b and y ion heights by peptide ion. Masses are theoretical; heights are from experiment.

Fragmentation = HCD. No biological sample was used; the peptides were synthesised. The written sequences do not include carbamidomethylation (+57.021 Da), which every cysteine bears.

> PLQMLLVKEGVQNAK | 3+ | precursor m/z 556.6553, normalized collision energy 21
BEGIN PEAKS
mz:211.144 ab:24 [b2]
mz:339.203 ab:12 [b3]
mz:437.243 ab:12 [y8++]
mz:526.812 ab:6 [b9++]
mz:543.319 ab:6 [y10++]
mz:599.861 ab:6 [y11++]
mz:616.341 ab:12 [y6]
mz:665.382 ab:24 [y12++]
mz:696.411 ab:12 [b6]
mz:729.411 ab:100 [y13++]
mz:745.384 ab:12 [y7]
mz:785.953 ab:24 [y14++]
mz:795.480 ab:12 [b7]
END PEAKS

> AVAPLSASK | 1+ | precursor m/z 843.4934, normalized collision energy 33
BEGIN PEAKS
mz:147.113 ab:4 [y1]
mz:171.113 ab:8 [b2]
mz:234.145 ab:8 [y2]
mz:242.150 ab:7 [b3]
mz:305.182 ab:14 [y3]
mz:339.203 ab:7 [b4]
mz:392.214 ab:39 [y4]
mz:452.287 ab:4 [b5]
mz:505.298 ab:5 [y5]
mz:539.319 ab:6 [b6]
mz:602.351 ab:100 [y6]
mz:610.356 ab:4 [b7]
mz:673.388 ab:31 [y7]
END PEAKS

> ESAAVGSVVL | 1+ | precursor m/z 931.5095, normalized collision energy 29
BEGIN PEAKS
mz:217.082 ab:4 [b2]
mz:231.170 ab:17 [y2]
mz:288.119 ab:28 [b3]
mz:330.239 ab:3 [y3]
mz:359.156 ab:100 [b4]
mz:458.225 ab:91 [b5]
mz:474.292 ab:4 [y5]
mz:515.246 ab:32 [b6]
mz:573.361 ab:19 [y6]
mz:602.278 ab:62 [b7]
mz:644.398 ab:4 [y7]
mz:701.346 ab:57 [b8]
mz:800.415 ab:20 [b9]
END PEAKS

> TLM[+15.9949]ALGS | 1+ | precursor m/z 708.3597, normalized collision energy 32
BEGIN PEAKS
mz:215.139 ab:24 [b2]
mz:276.155 ab:7 [y3]
mz:362.174 ab:79 [b3]
mz:433.212 ab:100 [b4]
mz:494.228 ab:7 [y5]
mz:546.296 ab:12 [b5]
END PEAKS

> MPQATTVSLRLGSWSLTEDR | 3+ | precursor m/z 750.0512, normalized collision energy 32
BEGIN PEAKS
mz:175.119 ab:23 [y1]
mz:229.101 ab:7 [b2]
mz:290.146 ab:13 [y2]
mz:357.159 ab:12 [b3]
mz:428.196 ab:7 [b4]
mz:520.236 ab:3 [y4]
mz:529.244 ab:2 [b5]
mz:633.320 ab:2 [y5]
mz:660.339 ab:2 [y11++]
mz:716.881 ab:3 [y12++]
mz:720.352 ab:7 [y6]
mz:760.397 ab:21 [y13++]
mz:809.931 ab:21 [y14++]
mz:860.455 ab:25 [y15++]
mz:906.432 ab:4 [y7]
mz:910.979 ab:68 [y16++]
mz:929.476 ab:1 [b9]
mz:946.497 ab:100 [y17++]
mz:1010.527 ab:60 [y18++]
mz:1059.053 ab:29 [y19++]
mz:1163.569 ab:4 [y10]
END PEAKS

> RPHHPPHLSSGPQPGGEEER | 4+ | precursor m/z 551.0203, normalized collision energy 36
BEGIN PEAKS
mz:175.119 ab:12 [y1]
mz:254.161 ab:15 [b2]
mz:264.643 ab:2 [b4++]
mz:304.162 ab:12 [y2]
mz:353.858 ab:1 [b9+++]
mz:387.175 ab:24 [y7++]
mz:391.220 ab:7 [b3]
mz:401.876 ab:4 [b11+++]
mz:430.225 ab:30 [b7++]
mz:433.204 ab:5 [y3]
mz:486.767 ab:14 [b8++]
mz:528.279 ab:49 [b4]
mz:530.283 ab:7 [b9++]
mz:562.247 ab:4 [y4]
mz:573.799 ab:2 [b10++]
mz:602.310 ab:61 [b11++]
mz:619.268 ab:12 [y5]
mz:625.332 ab:4 [b5]
mz:650.837 ab:1 [b12++]
mz:676.290 ab:42 [y6]
mz:714.866 ab:9 [b13++]
mz:773.342 ab:100 [y7]
mz:859.443 ab:6 [b7]
mz:972.527 ab:1 [b8]
END PEAKS

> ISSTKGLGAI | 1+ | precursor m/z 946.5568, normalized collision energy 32
BEGIN PEAKS
mz:201.123 ab:18 [b2]
mz:260.160 ab:4 [y3]
mz:288.155 ab:3 [b3]
mz:389.203 ab:17 [b4]
mz:517.298 ab:38 [b5]
mz:558.361 ab:63 [y6]
mz:574.320 ab:100 [b6]
mz:659.409 ab:71 [y7]
mz:687.404 ab:94 [b7]
mz:744.425 ab:30 [b8]
mz:746.441 ab:19 [y8]
mz:815.462 ab:58 [b9]
mz:833.473 ab:31 [y9]
END PEAKS

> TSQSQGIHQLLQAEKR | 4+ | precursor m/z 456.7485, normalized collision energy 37
BEGIN PEAKS
mz:175.119 ab:83 [y1]
mz:189.087 ab:35 [b2]
mz:252.150 ab:7 [y4++]
mz:303.214 ab:97 [y2]
mz:316.180 ab:7 [y5++]
mz:372.722 ab:6 [y6++]
mz:374.884 ab:8 [y9+++]
mz:429.264 ab:66 [y7++]
mz:432.257 ab:34 [y3]
mz:493.293 ab:6 [y8++]
mz:503.294 ab:98 [y4]
mz:561.823 ab:50 [y9++]
mz:597.317 ab:13 [b11++]
mz:618.365 ab:4 [y10++]
mz:631.352 ab:100 [y5]
mz:646.875 ab:22 [y11++]
mz:661.347 ab:6 [b12++]
mz:744.436 ab:68 [y6]
mz:754.421 ab:21 [y13++]
mz:857.520 ab:63 [y7]
mz:985.579 ab:52 [y8]
mz:1122.638 ab:16 [y9]
END PEAKS

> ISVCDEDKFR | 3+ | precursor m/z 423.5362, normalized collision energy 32
BEGIN PEAKS
mz:175.119 ab:18 [y1]
mz:201.123 ab:11 [b2]
mz:283.158 ab:2 [y4++]
mz:322.187 ab:17 [y2]
mz:347.680 ab:2 [y5++]
mz:405.193 ab:7 [y6++]
mz:450.282 ab:36 [y3]
mz:485.208 ab:100 [y7++]
mz:534.743 ab:21 [y8++]
mz:565.309 ab:20 [y4]
mz:578.259 ab:33 [y9++]
mz:694.352 ab:31 [y5]
mz:809.379 ab:53 [y6]
mz:969.409 ab:81 [y7]
END PEAKS

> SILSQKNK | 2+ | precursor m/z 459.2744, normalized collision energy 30
BEGIN PEAKS
mz:147.113 ab:5 [y1]
mz:201.123 ab:51 [b2]
mz:261.156 ab:9 [y2]
mz:302.674 ab:3 [y5++]
mz:314.207 ab:5 [b3]
mz:359.216 ab:38 [y6++]
mz:389.251 ab:9 [y3]
mz:415.758 ab:6 [y7++]
mz:517.309 ab:9 [y4]
mz:604.341 ab:57 [y5]
mz:717.425 ab:100 [y6]
END PEAKS

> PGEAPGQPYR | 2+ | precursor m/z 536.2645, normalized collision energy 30
BEGIN PEAKS
mz:155.081 ab:18 [b2]
mz:175.119 ab:5 [y1]
mz:284.124 ab:36 [b3]
mz:355.161 ab:48 [b4]
mz:359.188 ab:9 [y6++]
mz:394.706 ab:2 [y7++]
mz:435.235 ab:14 [y3]
mz:452.214 ab:2 [b5]
mz:620.315 ab:7 [y5]
mz:637.294 ab:4 [b7]
mz:717.368 ab:100 [y6]
mz:788.405 ab:24 [y7]
mz:917.448 ab:12 [y8]
mz:974.469 ab:30 [y9]
END PEAKS